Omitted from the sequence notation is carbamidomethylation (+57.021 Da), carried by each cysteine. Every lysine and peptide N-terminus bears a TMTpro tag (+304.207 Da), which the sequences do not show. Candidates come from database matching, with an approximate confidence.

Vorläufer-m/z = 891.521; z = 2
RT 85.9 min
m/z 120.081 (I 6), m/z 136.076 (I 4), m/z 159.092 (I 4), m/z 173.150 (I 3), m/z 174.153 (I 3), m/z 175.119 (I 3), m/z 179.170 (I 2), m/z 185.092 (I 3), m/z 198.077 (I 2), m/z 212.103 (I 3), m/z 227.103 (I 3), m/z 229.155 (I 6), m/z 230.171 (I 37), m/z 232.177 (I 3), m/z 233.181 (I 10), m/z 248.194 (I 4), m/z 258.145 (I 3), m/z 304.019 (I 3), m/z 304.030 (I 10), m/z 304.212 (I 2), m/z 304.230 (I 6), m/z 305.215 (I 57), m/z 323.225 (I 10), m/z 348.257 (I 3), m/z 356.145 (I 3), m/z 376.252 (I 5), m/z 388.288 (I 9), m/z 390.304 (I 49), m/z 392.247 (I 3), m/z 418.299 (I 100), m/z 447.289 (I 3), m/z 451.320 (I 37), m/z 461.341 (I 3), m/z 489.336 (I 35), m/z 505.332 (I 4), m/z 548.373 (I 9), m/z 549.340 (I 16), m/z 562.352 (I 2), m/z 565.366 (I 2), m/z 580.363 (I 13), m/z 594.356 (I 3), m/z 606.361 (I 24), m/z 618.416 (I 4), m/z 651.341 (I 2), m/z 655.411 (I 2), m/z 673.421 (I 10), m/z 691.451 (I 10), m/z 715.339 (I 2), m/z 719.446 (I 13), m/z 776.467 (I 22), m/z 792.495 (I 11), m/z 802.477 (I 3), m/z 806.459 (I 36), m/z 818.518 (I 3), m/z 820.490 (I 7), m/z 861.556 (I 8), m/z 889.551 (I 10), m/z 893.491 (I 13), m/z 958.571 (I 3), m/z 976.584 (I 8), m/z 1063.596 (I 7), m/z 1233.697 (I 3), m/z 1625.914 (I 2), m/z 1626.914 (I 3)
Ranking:
- IMGLGLSPEEK	confident
Modifications: only the fixed ones | Formula: C67[13C]14H138N14[15N]4O23S | Share of listed intensity explained: 64% | Bond coverage: 9 of 10 | Protein: Apoptosis-inducing factor 1, mitochondrial (Aifm1, Q9JM53) | Location: 98-108 | Protein's organism: Rattus norvegicus | Stretches of unproven order: P8-E9
Peak identities: 418.299 (b1) | 305.215 (intact tag) | 390.304 (a1) | 451.320 (y1) | 806.459 (y4) | 606.361 (b3) | 776.467 (b5) | 549.340 (b2) | 893.491 (y5) | 580.363 (y2) | 719.446 (b4) | 889.551 (b6) | 691.451 (a4) | 976.584 (b7) | 861.556 (a6) | 1063.596 (y7) | 258.145 (internal GLS) | 227.103 (internal PE) | 356.145 (internal PEE) | 958.571 (b7-H2O) | 1233.697 (y9) | 185.092 (internal SP) | 562.352 (y2-H2O)

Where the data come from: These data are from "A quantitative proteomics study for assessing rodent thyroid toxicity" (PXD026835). Sample source (organism): Rattus norvegicus. Conditions of this sample: strain: Wistar (RjHan:WI), male; material: liver; fraction: 1. The proteins underwent trypsin digestion. Spectra from Q Exactive HF, fragmentation method HCD.